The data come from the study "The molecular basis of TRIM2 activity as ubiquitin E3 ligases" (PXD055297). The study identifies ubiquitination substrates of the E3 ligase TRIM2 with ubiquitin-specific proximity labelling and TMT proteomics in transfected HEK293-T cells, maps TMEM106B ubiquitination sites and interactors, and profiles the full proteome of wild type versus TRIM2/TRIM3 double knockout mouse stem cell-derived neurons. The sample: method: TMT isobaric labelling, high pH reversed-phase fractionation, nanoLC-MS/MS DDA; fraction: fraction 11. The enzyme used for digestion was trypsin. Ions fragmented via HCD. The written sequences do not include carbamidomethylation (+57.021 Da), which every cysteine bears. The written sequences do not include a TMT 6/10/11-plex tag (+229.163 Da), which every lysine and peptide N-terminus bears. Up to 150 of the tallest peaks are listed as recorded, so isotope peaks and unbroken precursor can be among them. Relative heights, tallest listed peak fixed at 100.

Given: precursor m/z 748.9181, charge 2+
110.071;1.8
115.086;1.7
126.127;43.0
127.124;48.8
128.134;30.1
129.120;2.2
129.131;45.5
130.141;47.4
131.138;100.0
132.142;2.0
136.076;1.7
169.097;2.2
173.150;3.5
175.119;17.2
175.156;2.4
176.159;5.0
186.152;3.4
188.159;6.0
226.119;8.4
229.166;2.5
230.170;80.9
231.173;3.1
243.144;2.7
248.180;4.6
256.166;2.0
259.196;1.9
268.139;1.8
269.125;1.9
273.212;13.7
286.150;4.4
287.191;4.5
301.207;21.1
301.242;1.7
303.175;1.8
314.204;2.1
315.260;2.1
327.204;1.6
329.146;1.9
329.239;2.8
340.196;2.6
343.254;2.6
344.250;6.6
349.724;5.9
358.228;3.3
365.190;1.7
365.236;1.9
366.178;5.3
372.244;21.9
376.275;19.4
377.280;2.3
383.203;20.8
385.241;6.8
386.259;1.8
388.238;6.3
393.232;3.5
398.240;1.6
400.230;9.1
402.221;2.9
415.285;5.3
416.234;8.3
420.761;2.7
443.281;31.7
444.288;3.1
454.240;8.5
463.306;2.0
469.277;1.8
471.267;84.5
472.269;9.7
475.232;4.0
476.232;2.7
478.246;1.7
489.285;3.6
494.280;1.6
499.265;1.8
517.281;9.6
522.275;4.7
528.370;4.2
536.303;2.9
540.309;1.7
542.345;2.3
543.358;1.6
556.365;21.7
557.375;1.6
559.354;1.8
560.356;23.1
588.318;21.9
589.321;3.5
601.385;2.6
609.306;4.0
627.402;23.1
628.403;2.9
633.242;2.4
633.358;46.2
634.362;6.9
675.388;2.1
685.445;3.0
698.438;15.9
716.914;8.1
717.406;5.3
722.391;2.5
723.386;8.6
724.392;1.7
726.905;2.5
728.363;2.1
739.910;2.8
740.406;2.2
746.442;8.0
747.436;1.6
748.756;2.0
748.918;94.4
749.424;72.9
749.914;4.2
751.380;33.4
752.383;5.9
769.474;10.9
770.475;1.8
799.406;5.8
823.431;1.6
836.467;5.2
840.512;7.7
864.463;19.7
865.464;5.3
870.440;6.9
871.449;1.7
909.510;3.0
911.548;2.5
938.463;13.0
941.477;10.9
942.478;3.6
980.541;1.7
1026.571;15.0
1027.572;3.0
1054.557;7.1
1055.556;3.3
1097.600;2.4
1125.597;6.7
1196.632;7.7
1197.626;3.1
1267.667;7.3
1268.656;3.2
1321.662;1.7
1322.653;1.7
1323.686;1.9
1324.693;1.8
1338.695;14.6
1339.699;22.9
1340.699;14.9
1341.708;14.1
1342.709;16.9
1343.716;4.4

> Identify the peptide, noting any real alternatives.
- AAALAAAAADAPQR: probable, 90%

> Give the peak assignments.
175.119 y1; 303.175 y2; 400.230 y3; 471.267 y4; 728.363 y7; 799.406 y8; 870.440 y9; 941.477 y10; 1054.557 y11; 1125.597 y12; 1196.632 y13; 301.207 b1; 372.244 b2; 443.281 b3; 556.365 b4; 627.402 b5; 698.438 b6; 769.474 b7; 840.512 b8; 911.548 b9; 1026.571 b10; 286.150 y2-NH3; 383.203 y3-NH3; 454.240 y4-NH3; 273.212 a1; 344.250 a2; 415.285 a3; 528.370 a4; 739.910 precursor-H2O++; 748.918 precursor++; 169.097 int. AP; 226.119 int. PQ; 256.166 int. AAL; 327.204 int. AALA; 329.146 int. AAAD; 230.170 tag ion; 126.127 tag reporter; 127.124 tag reporter; 128.134 tag reporter; 129.131 tag reporter; 130.141 tag reporter; 131.138 tag reporter; 132.142 tag reporter iso1; 231.173 tag ion iso1; 444.288 b3 iso1; 472.269 y4 iso1; 628.403 b5 iso1; 740.406 precursor-H2O++ iso1; 749.424 precursor++ iso1; 770.475 b7 iso1; 871.449 y9 iso1; 942.478 y10 iso1; 1027.572 b10 iso1; 1055.556 y11 iso1; 1197.626 y13 iso1